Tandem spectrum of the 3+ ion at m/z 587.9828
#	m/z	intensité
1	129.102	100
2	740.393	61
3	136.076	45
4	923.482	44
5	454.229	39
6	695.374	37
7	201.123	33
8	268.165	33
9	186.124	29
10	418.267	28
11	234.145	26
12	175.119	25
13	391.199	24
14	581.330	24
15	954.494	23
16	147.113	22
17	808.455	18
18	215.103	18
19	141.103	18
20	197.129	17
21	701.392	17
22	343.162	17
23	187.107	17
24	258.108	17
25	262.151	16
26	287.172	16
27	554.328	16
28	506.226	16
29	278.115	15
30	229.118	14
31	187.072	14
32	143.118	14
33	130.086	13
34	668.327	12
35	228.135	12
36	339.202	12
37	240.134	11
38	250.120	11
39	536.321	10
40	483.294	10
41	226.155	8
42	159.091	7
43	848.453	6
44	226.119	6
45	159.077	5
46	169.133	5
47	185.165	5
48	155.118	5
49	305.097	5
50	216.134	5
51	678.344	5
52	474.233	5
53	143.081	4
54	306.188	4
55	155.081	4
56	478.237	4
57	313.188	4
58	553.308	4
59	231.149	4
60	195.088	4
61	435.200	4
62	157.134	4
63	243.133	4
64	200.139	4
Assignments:
- 147.113: y1 +K
- 234.145: y2 +S
- 418.267: y4 +IA
- 581.330: y5 +Y
- 695.374: y6 +N
- 808.455: y7 +L
- 923.482: y8 +D
- 186.124: b1 +(cam)-K
- 287.172: b2 +T
- 483.294: b4 +PV
- 554.328: b5 +A
- 313.188: b6(2+) +A
- 740.393: b7 +D
- 954.494: b9 +VD
- 129.102: y1-H2O
- 130.086: y1-NH3
- 216.134: y2-H2O
- 201.123: y4-NH3(2+)
- 678.344: y6-NH3
- 536.321: b5-H2O
- 143.081: AA internal
- 159.077: AS internal
- 169.133: PV-CO internal
- 187.072: AD internal
- 187.107: DV-CO internal
- 197.129: PV internal
- 200.139: LN-CO internal
- 215.103: DV internal
- 228.135: LN internal
- 229.118: DL internal
- 250.120: NY-CO internal
- 258.108: AAD internal
- 268.165: PVA internal
- 278.115: NY internal
- 339.202: PVAA internal
- 343.162: DLN internal
- 391.199: LNY internal
- 454.229: PVAAD internal
- 506.226: DLNY internal
- 136.076: imm(Y)
What it could be: {"(cam)-KTPVAADVDLNYIASK": "80%", "K(cam)TPVAADVDLNYIASK": "10%"}
The fragments leave the site open.
Protein match: Cell division control protein 48 (BJF96_g9658, A0A2J8CQ02); Taxon: Verticillium dahliae

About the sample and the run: The sample material stems from Verticillium dahliae JR2. The sample: strain: JR2; material: mycelium; medium: potato dextrose medium; time: 5 days growth; extract: GFP-Trap pull-down eluate. Digest: trypsin. MS used: Q Exactive HF. The peak lists were processed by MaxQuant, which moves fragments of known charge to their 1+ m/z.